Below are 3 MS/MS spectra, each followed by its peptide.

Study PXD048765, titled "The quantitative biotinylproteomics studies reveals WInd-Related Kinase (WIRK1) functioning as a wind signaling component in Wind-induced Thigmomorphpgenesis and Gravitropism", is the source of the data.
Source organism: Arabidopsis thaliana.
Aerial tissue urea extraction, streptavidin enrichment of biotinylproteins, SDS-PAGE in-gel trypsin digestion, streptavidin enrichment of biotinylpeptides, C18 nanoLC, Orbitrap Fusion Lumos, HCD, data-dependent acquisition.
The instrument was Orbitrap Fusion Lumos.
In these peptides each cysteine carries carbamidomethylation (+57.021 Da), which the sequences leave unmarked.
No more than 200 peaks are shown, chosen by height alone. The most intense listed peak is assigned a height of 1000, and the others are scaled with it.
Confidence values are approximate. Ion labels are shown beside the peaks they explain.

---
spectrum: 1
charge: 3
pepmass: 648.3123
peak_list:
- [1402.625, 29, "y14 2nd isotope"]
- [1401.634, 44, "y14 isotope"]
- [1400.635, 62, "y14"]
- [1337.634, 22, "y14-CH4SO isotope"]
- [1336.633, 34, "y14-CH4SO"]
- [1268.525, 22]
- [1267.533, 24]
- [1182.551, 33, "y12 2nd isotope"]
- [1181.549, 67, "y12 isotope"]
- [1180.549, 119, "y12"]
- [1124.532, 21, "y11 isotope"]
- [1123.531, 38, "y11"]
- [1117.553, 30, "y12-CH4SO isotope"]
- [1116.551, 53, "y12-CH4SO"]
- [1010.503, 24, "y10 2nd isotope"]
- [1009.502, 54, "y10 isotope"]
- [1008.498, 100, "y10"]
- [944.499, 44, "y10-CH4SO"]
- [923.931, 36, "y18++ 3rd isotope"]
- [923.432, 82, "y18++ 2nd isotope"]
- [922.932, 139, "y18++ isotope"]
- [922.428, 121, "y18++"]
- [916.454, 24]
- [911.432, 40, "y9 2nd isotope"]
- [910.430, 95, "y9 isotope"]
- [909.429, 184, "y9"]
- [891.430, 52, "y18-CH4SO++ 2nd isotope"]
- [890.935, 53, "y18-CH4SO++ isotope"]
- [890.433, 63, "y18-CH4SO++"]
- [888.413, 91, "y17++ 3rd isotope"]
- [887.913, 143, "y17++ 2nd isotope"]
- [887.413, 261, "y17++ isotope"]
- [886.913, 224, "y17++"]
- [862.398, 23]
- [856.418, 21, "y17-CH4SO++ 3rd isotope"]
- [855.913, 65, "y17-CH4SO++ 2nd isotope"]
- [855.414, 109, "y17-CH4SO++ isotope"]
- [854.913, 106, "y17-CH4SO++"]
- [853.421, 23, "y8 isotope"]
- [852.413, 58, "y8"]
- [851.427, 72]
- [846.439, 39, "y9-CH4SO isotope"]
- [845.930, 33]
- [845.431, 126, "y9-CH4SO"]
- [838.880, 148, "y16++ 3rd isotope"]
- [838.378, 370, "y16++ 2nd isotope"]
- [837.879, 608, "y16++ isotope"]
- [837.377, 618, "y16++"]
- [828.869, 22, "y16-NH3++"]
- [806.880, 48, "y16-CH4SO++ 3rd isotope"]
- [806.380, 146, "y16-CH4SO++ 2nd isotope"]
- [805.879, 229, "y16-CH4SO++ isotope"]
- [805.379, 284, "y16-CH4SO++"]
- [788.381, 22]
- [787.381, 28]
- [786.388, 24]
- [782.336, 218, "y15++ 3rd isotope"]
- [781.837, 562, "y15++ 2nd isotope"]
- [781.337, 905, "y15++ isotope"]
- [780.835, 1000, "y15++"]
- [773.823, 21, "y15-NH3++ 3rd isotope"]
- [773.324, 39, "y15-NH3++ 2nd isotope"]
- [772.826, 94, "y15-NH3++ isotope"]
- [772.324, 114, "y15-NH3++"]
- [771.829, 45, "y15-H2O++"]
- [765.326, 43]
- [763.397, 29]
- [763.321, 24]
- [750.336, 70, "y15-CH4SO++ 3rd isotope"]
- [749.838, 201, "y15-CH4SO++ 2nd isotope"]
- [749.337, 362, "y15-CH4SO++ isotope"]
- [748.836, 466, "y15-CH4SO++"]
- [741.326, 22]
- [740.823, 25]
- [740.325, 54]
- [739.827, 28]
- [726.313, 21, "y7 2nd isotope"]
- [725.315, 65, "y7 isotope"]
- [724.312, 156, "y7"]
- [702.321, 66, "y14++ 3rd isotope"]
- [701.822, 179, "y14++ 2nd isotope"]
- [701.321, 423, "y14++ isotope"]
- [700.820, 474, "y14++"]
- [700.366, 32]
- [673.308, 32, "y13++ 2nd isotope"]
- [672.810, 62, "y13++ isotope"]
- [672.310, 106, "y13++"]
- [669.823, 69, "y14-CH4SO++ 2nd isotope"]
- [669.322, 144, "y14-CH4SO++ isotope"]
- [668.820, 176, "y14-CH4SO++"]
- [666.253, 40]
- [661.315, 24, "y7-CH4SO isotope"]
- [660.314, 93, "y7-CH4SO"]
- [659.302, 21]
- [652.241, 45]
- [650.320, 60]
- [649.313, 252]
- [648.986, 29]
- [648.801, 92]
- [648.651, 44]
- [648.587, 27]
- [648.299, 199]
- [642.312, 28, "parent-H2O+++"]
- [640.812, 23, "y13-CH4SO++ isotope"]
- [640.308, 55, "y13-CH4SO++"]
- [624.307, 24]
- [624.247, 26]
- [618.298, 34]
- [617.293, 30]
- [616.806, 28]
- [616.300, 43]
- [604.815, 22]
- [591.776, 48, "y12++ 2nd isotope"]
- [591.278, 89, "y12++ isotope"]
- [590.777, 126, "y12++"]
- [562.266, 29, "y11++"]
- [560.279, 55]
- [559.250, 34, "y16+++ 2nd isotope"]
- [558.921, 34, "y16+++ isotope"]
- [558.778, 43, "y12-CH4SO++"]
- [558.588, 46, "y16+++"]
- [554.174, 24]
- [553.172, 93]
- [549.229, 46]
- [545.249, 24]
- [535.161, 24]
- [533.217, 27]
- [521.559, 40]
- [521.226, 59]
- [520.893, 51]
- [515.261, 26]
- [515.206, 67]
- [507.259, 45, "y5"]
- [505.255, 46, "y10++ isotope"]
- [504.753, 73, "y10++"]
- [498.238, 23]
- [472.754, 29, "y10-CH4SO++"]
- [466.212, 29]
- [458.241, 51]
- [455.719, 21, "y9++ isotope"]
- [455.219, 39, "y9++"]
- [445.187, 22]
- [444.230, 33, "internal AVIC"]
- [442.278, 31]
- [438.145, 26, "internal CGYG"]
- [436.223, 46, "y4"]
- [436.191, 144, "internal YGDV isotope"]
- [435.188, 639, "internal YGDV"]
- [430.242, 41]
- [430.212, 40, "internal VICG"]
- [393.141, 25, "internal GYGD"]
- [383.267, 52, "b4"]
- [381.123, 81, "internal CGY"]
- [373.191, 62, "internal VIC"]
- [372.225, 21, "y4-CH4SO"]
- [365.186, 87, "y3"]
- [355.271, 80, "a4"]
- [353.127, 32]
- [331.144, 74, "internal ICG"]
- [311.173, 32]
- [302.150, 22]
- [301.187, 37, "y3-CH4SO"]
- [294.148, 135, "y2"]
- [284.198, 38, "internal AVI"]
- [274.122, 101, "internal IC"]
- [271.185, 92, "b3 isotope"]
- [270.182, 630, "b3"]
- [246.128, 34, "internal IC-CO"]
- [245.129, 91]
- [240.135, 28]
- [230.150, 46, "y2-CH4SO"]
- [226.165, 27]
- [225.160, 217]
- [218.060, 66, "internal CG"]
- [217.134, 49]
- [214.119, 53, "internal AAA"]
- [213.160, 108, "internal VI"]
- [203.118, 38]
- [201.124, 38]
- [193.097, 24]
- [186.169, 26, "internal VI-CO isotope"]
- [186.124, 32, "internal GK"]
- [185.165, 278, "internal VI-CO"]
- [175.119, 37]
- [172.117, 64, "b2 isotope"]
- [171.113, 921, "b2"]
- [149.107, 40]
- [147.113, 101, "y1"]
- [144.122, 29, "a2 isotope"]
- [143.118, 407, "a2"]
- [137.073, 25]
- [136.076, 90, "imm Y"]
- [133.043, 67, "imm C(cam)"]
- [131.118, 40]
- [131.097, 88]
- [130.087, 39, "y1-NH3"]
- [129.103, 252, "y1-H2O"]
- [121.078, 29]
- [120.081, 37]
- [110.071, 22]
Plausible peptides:
1. VAVICGYGDVGKGCAAAM(+15.99)K	0.99
Error: +2.1 ppm

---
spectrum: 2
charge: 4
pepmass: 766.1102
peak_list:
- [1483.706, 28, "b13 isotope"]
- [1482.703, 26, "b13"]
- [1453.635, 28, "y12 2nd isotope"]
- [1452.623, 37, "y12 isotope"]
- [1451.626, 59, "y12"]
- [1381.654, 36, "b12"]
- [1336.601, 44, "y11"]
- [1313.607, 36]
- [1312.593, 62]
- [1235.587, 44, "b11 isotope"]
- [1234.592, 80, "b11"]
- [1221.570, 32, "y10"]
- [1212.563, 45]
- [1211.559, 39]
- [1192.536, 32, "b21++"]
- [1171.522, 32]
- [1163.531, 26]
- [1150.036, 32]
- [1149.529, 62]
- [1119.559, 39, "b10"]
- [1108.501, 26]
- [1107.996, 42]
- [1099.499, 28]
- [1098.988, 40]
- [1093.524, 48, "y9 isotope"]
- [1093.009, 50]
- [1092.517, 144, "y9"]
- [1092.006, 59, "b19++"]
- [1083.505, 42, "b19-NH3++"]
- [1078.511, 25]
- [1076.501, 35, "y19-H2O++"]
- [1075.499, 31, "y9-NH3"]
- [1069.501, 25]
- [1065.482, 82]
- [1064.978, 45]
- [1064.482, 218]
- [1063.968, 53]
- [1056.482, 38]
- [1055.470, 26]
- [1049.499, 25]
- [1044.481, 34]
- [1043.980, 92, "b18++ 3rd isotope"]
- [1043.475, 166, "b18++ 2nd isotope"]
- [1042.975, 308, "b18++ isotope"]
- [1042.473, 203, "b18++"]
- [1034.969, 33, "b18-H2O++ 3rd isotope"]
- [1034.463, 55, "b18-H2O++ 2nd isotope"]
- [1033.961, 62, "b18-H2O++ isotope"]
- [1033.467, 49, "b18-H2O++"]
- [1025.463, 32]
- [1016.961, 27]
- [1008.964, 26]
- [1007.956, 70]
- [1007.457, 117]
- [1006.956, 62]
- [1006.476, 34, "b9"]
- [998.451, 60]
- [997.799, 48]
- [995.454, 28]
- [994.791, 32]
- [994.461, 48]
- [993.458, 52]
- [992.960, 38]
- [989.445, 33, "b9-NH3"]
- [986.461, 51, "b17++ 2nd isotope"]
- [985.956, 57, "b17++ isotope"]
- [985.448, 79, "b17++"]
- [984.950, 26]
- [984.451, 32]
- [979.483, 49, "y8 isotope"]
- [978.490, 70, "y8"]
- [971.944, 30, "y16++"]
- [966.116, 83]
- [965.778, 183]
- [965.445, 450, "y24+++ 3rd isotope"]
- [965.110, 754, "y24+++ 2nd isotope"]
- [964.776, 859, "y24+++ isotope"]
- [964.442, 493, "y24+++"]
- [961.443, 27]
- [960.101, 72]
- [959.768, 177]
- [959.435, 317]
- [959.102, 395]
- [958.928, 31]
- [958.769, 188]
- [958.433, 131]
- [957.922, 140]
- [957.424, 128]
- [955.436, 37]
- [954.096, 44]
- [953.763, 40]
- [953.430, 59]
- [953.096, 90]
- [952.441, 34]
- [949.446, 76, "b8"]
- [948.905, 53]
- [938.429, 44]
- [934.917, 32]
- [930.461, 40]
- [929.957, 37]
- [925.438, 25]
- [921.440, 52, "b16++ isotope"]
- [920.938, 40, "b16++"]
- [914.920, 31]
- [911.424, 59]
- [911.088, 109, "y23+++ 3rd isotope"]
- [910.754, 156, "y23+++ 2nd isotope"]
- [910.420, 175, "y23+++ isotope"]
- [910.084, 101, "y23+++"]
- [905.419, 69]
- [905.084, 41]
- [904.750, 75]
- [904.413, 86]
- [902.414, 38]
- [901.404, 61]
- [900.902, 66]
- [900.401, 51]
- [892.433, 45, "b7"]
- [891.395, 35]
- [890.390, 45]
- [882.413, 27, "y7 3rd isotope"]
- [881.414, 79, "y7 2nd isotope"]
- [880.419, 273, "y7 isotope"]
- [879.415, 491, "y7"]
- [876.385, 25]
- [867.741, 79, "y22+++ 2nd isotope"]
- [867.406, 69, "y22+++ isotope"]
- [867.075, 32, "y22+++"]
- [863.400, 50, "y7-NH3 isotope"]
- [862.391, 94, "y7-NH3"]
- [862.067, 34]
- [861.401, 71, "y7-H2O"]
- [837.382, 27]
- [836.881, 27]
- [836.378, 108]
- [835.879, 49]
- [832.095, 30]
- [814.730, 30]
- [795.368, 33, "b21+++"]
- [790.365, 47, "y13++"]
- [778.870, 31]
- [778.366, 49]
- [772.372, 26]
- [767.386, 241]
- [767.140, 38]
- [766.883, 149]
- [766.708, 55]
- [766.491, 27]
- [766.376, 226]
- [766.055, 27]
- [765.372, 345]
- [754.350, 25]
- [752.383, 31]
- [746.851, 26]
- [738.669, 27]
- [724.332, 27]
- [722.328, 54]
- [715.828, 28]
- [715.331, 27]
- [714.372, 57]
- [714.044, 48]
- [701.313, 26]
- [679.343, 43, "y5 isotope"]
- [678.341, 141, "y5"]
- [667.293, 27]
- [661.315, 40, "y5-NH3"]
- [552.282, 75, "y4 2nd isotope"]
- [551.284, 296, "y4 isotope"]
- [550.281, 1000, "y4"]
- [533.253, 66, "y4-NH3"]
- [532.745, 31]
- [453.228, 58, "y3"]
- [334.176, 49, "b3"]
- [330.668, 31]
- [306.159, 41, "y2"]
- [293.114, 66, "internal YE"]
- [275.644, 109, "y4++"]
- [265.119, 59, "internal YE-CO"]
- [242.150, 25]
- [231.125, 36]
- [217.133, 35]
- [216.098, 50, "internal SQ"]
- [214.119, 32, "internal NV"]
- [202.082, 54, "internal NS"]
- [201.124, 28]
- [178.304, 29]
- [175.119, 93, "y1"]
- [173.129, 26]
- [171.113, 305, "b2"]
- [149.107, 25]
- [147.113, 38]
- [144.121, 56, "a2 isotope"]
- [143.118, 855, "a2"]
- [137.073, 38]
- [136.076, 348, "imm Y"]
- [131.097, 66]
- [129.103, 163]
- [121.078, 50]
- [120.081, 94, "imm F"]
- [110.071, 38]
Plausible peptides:
1. AVYECLRGGLDFTKDDENVNSQPFMR	0.99
Error: +1.5 ppm
Source protein: Ribulose bisphosphate carboxylase large chain (rbcL, O03042)

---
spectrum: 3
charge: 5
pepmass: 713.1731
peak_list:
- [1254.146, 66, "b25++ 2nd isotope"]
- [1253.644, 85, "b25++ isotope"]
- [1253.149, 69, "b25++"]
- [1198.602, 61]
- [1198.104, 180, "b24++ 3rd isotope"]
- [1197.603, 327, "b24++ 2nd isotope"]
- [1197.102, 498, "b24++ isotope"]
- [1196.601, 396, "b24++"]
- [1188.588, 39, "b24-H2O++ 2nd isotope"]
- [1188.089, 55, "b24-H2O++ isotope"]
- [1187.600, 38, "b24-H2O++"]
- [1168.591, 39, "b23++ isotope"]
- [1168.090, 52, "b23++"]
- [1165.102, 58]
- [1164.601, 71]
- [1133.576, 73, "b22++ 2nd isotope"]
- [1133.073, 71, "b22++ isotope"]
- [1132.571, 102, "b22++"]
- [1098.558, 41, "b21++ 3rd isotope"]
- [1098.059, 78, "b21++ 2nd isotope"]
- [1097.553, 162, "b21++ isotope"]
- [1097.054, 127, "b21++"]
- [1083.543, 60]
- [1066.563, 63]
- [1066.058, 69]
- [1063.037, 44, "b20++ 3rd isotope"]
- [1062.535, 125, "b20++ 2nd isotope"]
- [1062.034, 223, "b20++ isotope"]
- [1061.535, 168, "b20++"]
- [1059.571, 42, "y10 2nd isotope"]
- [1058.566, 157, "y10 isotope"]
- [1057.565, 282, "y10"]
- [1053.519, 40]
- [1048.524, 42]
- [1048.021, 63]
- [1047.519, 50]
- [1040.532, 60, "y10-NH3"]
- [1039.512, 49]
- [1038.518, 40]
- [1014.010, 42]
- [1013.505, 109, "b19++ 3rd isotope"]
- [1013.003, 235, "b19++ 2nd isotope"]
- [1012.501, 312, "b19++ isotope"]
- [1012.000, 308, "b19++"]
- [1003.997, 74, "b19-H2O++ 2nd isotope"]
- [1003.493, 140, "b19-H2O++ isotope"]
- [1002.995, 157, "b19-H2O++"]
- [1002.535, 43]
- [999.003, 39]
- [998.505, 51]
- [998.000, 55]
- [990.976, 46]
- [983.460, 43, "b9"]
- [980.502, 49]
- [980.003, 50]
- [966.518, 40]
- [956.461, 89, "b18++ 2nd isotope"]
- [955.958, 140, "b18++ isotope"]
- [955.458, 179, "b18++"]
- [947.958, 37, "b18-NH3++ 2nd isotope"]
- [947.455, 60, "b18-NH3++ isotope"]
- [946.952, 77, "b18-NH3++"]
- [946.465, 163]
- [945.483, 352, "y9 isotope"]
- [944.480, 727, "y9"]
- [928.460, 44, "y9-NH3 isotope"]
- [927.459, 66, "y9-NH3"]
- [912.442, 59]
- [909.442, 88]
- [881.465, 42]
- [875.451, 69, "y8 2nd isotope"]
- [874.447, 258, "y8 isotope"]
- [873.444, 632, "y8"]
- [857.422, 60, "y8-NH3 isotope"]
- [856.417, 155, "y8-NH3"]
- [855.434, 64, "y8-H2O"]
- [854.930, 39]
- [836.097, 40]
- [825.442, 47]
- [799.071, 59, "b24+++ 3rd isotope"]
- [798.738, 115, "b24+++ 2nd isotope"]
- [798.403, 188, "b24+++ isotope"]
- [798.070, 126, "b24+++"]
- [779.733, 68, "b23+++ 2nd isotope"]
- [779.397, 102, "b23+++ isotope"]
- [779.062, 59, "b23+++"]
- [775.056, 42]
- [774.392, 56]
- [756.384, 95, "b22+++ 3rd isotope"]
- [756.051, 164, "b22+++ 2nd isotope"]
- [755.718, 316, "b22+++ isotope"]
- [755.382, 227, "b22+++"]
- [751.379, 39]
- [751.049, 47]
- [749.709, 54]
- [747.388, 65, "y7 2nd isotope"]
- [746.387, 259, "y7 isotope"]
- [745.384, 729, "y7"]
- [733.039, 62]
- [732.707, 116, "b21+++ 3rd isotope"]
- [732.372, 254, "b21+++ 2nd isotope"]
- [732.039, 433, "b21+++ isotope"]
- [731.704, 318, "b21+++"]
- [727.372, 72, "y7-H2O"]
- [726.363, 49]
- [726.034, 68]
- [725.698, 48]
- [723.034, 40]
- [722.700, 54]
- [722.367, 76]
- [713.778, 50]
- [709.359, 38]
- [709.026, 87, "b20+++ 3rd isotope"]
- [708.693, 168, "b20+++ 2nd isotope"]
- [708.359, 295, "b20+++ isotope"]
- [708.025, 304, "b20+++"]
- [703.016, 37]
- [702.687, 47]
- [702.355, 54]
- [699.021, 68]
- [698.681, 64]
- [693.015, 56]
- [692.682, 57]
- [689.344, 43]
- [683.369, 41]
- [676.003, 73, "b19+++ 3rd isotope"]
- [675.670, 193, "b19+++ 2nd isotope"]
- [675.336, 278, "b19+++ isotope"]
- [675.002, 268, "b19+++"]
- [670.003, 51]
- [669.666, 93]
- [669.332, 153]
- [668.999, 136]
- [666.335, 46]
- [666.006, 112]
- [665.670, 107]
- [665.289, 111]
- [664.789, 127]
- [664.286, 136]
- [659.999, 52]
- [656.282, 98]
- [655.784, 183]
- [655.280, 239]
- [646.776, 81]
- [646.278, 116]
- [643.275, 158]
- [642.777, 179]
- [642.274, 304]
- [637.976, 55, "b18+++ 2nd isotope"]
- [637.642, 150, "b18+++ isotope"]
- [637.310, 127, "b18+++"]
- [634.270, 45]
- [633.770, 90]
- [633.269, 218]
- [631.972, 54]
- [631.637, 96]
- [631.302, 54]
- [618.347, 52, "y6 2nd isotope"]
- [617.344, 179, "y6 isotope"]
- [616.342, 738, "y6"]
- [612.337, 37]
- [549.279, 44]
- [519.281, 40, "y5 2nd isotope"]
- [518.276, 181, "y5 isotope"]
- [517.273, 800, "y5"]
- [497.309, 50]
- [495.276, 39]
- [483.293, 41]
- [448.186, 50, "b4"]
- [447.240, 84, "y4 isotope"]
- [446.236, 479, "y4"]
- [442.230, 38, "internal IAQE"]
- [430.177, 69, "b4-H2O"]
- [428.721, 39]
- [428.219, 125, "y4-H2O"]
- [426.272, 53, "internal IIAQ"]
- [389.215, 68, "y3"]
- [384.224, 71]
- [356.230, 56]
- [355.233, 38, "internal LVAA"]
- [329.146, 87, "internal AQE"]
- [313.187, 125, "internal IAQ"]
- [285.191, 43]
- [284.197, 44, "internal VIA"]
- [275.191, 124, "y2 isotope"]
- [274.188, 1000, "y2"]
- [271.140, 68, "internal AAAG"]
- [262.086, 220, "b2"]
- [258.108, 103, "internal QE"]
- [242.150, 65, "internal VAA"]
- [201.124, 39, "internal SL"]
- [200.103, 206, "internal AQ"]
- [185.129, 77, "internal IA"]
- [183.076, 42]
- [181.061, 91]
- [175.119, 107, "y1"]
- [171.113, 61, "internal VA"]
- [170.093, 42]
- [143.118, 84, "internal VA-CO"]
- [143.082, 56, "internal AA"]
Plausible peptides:
1. NM(+15.99)SVIAHVDHGKSTLTDSLVAAAGIIAQEVAGDVR	0.99
Error: +1.0 ppm
Source protein: Elongation factor 2 (LOS1, Q9ASR1)